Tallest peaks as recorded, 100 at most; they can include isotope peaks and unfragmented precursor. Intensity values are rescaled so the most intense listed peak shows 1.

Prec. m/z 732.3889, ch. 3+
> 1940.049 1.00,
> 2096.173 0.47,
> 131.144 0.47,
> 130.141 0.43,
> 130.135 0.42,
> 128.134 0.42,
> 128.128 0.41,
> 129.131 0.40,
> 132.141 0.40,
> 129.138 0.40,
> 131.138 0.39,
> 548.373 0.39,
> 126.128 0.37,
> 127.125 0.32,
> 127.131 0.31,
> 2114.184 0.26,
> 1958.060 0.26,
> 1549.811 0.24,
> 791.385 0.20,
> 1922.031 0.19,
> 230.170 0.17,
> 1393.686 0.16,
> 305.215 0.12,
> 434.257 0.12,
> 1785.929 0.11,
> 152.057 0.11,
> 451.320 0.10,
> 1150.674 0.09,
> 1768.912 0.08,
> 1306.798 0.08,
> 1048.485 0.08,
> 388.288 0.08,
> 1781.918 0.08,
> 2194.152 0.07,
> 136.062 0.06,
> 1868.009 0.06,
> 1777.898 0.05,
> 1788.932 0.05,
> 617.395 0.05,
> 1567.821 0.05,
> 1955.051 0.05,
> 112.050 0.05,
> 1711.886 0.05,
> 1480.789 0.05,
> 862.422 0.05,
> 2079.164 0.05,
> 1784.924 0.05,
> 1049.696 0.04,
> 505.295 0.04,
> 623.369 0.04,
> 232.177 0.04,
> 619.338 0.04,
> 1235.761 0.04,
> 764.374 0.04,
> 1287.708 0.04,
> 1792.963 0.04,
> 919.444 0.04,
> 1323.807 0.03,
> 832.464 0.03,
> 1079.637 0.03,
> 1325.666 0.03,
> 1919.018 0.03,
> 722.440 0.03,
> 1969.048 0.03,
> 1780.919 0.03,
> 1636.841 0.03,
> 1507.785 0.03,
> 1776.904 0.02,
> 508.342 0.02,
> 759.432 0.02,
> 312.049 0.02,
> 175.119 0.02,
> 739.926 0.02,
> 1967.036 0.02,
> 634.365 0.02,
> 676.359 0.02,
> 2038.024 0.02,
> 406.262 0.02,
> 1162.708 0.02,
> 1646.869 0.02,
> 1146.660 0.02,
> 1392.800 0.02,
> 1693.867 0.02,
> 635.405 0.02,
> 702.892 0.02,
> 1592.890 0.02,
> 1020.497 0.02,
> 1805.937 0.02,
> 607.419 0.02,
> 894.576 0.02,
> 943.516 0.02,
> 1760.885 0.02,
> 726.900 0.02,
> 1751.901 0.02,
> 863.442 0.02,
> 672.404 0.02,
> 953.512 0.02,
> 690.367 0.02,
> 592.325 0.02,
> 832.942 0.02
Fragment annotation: 126.128 reporter ion, 127.125 reporter ion, 127.131 reporter ion, 128.128 reporter ion, 128.134 reporter ion, 129.131 reporter ion, 129.138 reporter ion, 130.135 reporter ion, 130.141 reporter ion, 131.138 reporter ion, 131.144 reporter ion, 132.141 reporter ion, 305.215 whole tag, 406.262 a1, 434.257 b1, 451.320 y1, 505.295 b2, 548.373 y2, 617.395 y3-H3PO4, 619.338 b3, 676.359 b4, 702.892 y7++, 739.926 y9-H3PO4++, 791.385 b5, 832.464 y11-H3PO4++, 862.422 b6, 919.444 b7, 1020.497 a8, 1048.485 b8, 1049.696 y4-H3PO4, 1235.761 y6-H3PO4, 1306.798 y7-H3PO4, 1480.789 b9, 1549.811 b10-H3PO4, 1592.890 y10-H3PO4, 1646.869 b11-H3PO4
Candidate peptides:
1. [TMTpro]-EANGDAGEK[TMTpro]S[Phospho]PK[TMTpro] (prob. 99%)
Theoretical neutral mass: 2194.1453 Da | Bonds covered: 11 of 11 | From protein: Nucleolar RNA helicase 2 (Ddx21, Q9JIK5) | Species: Mus musculus | Precursor neutral mass: 2194.145 Da | Order not shown by the fragments: none

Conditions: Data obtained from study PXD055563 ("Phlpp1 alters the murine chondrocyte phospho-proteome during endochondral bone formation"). Species of origin: Mus musculus. The sample: material: chondrocytes; extract: phosphopeptide enriched (Fe-NTA); fraction: 06. Cleavage enzyme: trypsin. Measurements were performed with Orbitrap Fusion Lumos as the instrument.